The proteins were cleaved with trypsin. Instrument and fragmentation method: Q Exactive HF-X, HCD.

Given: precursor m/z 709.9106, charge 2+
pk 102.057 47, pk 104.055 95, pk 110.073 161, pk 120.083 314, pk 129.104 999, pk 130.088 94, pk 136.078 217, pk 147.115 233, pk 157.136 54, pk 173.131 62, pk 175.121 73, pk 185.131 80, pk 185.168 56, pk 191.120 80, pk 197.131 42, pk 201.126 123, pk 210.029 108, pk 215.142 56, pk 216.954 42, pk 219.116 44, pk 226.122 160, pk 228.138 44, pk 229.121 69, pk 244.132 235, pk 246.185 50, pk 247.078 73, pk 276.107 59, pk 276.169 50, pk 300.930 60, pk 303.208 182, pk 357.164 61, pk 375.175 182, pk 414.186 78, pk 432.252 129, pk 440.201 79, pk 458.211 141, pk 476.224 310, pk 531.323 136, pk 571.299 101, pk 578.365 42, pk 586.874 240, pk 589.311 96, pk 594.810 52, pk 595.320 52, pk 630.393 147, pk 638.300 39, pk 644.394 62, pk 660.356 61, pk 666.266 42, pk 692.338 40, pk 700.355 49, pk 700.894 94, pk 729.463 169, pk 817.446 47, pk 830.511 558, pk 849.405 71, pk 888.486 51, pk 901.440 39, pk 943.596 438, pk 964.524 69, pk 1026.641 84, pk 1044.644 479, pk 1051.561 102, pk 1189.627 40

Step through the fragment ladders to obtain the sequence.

Charge 2+ and m/z 709.9106 put the neutral mass of the precursor at 1417.807 Da.

Stepping through the y ions from the C-terminus, beginning from water plus a proton (19.018):
y1 147.115: +128.097 = K
y2 246.185: +99.070 = V
y3 303.208: +57.023 = G
y4 432.252: +129.044 = E
y5 531.323: +99.071 = V
y6 630.393: +99.070 = V
y7 729.463: +99.070 = V
y8 830.511: +101.048 = T
y9 943.596: +113.085 = L/I
y10 1044.644: +101.048 = T
Interval from the last y ion to the full peptide (MH+): 374.17 = an unassigned stretch

Stepping through the b ions from the N-terminus, beginning from a proton (1.007):
b2 247.078: +246.071 = a gap (could be D + M, in either order)
b3 375.175: +128.097 = K
b4 476.224: +101.049 = T
b5 589.311: +113.087 = L/I

Result: <gap 246.071>KTLTVVVEGVK, incomplete where a mass is shown. L stands for leucine or isoleucine, which have the same mass.

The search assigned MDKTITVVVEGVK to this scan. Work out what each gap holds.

Gap 246.071 -> MD (246.067)
The peptide's calculated mass is 1417.785 Da.

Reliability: very high
Explained peaks:
102.06 immonium E
104.06 immonium M
129.10 y1-H2O
130.09 y1-NH3
147.12 y1
173.13 internal TV-CO
197.13 internal TI-H2O
201.13 internal TV
215.14 internal TI
229.12 internal VE
244.13 internal DK
246.19 y2
247.08 b2
303.21 y3
357.16 b3-H2O
375.18 b3
432.25 y4
458.21 b4-H2O
476.22 b4
531.32 y5
571.30 b5-H2O
578.37 y11-NH3²⁺
586.87 y11²⁺
589.31 b5
630.39 y6
644.39 y12²⁺
729.46 y7
830.51 y8
943.60 y9
1026.64 y10-H2O
1044.64 y10